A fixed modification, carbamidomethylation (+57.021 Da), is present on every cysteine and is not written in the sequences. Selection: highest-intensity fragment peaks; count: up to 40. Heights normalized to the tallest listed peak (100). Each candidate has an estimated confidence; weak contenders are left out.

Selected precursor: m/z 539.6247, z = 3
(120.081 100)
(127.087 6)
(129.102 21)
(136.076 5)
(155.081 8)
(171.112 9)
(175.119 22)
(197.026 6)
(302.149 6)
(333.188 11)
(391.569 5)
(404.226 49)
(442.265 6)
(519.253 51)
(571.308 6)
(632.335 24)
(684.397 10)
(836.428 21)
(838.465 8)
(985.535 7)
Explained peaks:
m/z 175.119: y1
m/z 333.188: y3
m/z 404.226: y4
m/z 519.253: y5
m/z 632.335: y6
m/z 836.428: y8
m/z 442.265: b4
m/z 571.308: b5
m/z 684.397: b6
m/z 838.465: b8
m/z 985.535: b9
m/z 127.087: int. PG-CO
m/z 155.081: int. PG
m/z 302.149: int. PGF
m/z 120.081: imm F
Possible sequences:
  AEKIEIPGFLDAGTR (0.99)
Mods: none; Share of listed intensity explained: 88%; Bond coverage: 10 of 14; Order not fixed by the main ion series: A1-I4, G13-T14

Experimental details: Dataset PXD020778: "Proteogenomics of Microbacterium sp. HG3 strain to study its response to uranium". The material is from Microbacterium sp. Experimental condition: strain: HG3. Digestion protease: trypsin. Recorded on Q Exactive HF.